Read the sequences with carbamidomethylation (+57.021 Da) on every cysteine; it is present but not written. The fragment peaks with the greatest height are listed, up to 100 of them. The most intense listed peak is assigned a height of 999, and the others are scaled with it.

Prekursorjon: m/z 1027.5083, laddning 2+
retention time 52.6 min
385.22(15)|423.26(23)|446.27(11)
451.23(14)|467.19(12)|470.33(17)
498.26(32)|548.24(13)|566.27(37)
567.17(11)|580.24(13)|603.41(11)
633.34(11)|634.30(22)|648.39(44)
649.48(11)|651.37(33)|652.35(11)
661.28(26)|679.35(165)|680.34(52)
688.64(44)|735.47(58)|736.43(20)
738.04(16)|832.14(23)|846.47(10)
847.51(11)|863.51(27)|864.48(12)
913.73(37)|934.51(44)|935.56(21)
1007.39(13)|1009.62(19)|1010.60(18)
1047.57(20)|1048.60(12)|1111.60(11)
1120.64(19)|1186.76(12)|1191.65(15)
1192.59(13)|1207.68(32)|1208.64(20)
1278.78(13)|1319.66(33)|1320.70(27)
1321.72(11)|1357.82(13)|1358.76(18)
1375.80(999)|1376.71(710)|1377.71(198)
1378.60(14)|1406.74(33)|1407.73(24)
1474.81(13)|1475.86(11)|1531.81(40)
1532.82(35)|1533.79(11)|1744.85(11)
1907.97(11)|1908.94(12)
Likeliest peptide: LDYMGVPACLAQSPQLYK 99%
Theoretical neutral mass: 2053.0013 Da | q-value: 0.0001 | Protein: aspartate--tRNA ligase (CHLRE_06g279150v5, A8J1X8) | Residues: 282-299 | Precursor neutral mass: 2053.002 Da
Fragment matches:
423.26	y3
648.39	y5
735.47	y6
863.51	y7
934.51	y8
1207.68	y10
1375.80	y12
688.64	y12++
1531.81	y14
832.14	y15++
913.73	y16++
679.35	b6
1319.66	b12
1406.74	b13
1744.85	b16
1907.97	b17
661.28	b6-H2O
651.37	a6
649.48	y5 iso1
680.34	b6 iso1
736.43	y6 iso1
864.48	y7 iso1
935.56	y8 iso1
1208.64	y10 iso1
1320.70	b12 iso1
1376.71	y12 iso1
1407.73	b13 iso1
1532.82	y14 iso1
1908.94	b17 iso1

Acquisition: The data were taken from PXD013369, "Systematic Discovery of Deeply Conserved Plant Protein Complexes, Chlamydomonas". Organism: Chlamydomonas reinhardtii. Conditions of this sample: run type: fraction series; material: whole cells; fraction: 50. Protease for the digest: trypsin. For these spectra the fragmentation method was CID. Fragment m/z values are accurate only to about 0.5.